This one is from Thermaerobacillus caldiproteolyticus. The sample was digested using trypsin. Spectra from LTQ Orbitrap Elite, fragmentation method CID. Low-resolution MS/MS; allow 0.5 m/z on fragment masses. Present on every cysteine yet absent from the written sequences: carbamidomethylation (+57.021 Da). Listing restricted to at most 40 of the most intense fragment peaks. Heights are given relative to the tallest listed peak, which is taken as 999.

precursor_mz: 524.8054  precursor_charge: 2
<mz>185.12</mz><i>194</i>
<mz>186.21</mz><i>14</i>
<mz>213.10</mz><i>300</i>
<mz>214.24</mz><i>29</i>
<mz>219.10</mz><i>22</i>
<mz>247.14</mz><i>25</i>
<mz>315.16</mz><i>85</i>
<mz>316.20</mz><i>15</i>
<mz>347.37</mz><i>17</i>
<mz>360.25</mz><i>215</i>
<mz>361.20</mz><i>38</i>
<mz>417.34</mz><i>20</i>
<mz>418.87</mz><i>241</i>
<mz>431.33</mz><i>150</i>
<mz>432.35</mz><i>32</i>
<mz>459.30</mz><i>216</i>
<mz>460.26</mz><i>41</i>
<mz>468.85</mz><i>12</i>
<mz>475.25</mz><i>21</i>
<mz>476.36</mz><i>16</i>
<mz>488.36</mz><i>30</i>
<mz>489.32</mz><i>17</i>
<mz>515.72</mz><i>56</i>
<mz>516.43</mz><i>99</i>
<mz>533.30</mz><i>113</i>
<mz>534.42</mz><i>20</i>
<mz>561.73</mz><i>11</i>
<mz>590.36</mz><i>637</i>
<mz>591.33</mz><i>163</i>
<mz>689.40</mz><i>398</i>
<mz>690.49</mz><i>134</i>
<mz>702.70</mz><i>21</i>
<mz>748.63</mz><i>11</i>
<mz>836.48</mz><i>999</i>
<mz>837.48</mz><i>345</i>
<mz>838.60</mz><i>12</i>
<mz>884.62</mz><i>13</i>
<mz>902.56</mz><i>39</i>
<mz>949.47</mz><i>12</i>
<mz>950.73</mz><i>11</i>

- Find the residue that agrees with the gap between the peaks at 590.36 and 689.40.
  Taking the difference yields 99.04, in agreement with valine (V), residue mass 99.07.

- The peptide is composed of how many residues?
  10 amino acid residues.

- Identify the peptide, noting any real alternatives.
  1) VLFVGGETVK, probability 0.99

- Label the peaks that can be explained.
  836.48 = y8+ | 590.36 = y6+ | 689.40 = y7+ | 837.48 = y8+ 13C | 213.10 = b2+ | 418.87 = y8++ | 459.30 = b4+ | 360.25 = b3+ | 185.12 = a2+ | 591.33 = y6+ 13C | 431.33 = a4+ | 690.49 = y7+ 13C | 533.30 = y5+ | 515.72 = prec-H2O++ | 460.26 = b4+ 13C | 902.56 = b9+ | 361.20 = b3+ 13C | 488.36 = a5+ | 475.25 = y9++ | 534.42 = y5+ 13C